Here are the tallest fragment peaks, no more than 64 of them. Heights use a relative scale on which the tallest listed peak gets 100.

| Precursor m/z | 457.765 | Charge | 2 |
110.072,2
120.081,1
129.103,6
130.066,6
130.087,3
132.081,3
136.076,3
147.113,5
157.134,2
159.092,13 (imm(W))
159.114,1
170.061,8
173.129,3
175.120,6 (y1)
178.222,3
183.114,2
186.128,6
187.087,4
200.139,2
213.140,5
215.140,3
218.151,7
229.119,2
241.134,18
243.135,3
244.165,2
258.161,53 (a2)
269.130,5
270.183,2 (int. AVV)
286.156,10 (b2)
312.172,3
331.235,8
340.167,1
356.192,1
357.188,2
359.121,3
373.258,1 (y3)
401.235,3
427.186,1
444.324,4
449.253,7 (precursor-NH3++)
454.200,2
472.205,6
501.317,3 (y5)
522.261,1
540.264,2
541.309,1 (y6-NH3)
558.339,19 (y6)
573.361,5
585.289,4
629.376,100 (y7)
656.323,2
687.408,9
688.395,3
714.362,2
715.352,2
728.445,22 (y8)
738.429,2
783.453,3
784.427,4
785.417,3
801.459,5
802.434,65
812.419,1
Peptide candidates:
  WVAGGAVVR (firm)
Modifications: none
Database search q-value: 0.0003
Measured neutral mass: 913.515 Da
Residues whose order the peaks leave open: G5-A6

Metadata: Digestion was done with trypsin. Instrument: Orbitrap Fusion Lumos, HCD.